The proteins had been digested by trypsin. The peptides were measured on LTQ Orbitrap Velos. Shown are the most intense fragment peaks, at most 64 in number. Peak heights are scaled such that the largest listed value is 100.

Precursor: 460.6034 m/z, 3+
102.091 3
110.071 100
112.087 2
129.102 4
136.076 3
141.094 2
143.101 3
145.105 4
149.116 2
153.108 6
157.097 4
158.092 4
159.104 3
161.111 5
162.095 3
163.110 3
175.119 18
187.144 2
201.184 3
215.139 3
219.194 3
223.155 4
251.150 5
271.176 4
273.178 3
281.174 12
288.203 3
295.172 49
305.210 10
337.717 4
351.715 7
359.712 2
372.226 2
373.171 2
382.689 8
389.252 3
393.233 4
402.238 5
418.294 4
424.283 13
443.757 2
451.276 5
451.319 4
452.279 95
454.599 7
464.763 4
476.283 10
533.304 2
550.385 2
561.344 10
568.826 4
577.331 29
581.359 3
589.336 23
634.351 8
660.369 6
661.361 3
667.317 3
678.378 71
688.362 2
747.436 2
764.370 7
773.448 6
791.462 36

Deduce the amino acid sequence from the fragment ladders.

In neutral form, the 3+ precursor at m/z 460.6034 has a mass of 1378.788 Da.

y series, reading in from the C-terminus, initial value water plus a proton (19.018):
y1 175.119: +156.101 = R
y2 288.203: +113.084 = L/I
y3 389.252: +101.049 = T
y4 476.283: +87.031 = S
y5 577.331: +101.048 = T
y6 678.378: +101.047 = T
y7 791.462: +113.084 = L/I
Spacing between the final y ion and MH+: 588.33 = possibly F + H, after taking off the terminal +304.21

b ladder, read from the N-terminal end, beginning with a proton (1.007):
b1 452.279: +451.272 = F with the terminal +304.21
b2 589.336: +137.057 = H

The spectrum is assigned to (itraq8)-FHLTTSTLR, calculated mass 1378.788 Da. The mass differences alone cannot distinguish L from I.

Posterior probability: 0.99
Annotated peaks:
| m/z | ion |
|---|---|
| 175.119 | y(1) |
| 288.203 | y(2) |
| 389.252 | y(3) |
| 476.283 | y(4) |
| 577.331 | y(5) |
| 678.378 | y(6) |
| 791.462 | y(7) |
| 464.763 | y(8)^2+ |
| 452.279 | b(1) |
| 589.336 | b(2) |
| 295.172 | b(2)^2+ |
| 351.715 | b(3)^2+ |
| 402.238 | b(4)^2+ |
| 158.092 | y(1)-NH3 |
| 271.176 | y(2)-NH3 |
| 372.226 | y(3)-NH3 |
| 660.369 | y(6)-H2O |
| 773.448 | y(7)-H2O |
| 393.233 | b(4)-H2O^2+ |
| 443.757 | b(5)-H2O^2+ |
| 424.283 | a(1) |
| 561.344 | a(2) |
| 454.599 | precursor-H2O^3+ |
| 187.144 | int(LT-CO) |
| 215.139 | int(LT) |
| 223.155 | int(HL-CO) |
| 251.150 | int(HL) |
| 110.071 | immonium H |
| 112.087 | immonium R-NH3 |
| 305.210 | intact tag |